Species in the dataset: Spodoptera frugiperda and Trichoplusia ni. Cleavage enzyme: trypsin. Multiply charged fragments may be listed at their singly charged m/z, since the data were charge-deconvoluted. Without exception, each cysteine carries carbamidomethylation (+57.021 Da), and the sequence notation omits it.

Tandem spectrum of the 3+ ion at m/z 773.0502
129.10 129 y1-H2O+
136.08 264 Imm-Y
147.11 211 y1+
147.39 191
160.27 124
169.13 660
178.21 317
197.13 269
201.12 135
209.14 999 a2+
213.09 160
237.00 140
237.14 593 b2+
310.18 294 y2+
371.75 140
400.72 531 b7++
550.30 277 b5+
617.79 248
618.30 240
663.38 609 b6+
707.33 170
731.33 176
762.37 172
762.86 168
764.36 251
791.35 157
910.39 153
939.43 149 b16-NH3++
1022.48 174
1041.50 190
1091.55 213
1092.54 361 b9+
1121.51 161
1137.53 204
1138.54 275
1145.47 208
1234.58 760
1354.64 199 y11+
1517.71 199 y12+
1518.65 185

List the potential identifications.
HVAELLHYESSEQLEELYK
Certainty: near certain, 99%

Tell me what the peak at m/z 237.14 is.
What appears at m/z 237.14 is b2+, namely the first 2 residues (HV), charge 1+.